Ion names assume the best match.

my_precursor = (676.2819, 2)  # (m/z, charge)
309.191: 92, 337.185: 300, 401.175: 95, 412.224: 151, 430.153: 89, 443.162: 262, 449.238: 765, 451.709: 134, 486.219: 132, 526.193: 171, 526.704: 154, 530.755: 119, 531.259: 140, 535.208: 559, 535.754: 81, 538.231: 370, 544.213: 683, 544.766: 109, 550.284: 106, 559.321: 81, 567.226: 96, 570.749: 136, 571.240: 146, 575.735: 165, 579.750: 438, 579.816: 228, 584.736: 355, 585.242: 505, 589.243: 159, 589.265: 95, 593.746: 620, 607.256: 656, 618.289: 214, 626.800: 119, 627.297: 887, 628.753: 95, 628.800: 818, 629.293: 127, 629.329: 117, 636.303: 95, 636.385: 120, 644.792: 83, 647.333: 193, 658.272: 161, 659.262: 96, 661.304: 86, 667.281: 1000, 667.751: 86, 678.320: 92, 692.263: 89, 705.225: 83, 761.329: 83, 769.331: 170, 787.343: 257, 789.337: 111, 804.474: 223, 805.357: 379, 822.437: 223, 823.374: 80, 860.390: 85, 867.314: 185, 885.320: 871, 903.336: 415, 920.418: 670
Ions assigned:
449.238,y4
550.284,y5
647.333,y6
401.175,b3
538.231,b4
705.225,b5
903.336,b7
544.213,b9^2
593.746,b10^2
629.329,y6-18
607.256,b5-98
805.357,b7-98
885.320,b7-18
443.162,b7-18^2
451.709,b8-98^2
535.208,b9-18^2
544.766,b10-98^2
584.736,b10-18^2
585.242,b10-17^2
627.297,precursor-98^2
667.281,precursor-18^2
Possible peptides:
1. ERDHS[Phospho]PTPSVF | 99%
Molecular formula: C55H83N16O22P | Mass error: -8.4 ppm | Intensity explained: 56% | Source protein: Pre-mRNA 3'-end-processing factor FIP1 (FIP1L1, Q6UN15) | Organism: Homo sapiens | Peptide ends: one end was not made by the enzyme | Residues whose order the peaks leave open: E1-D3, P8-S9

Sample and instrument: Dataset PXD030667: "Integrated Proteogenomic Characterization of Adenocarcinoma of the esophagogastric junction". The specimen is from Homo sapiens. The proteins underwent trypsin digestion. Spectra were acquired on autoflex.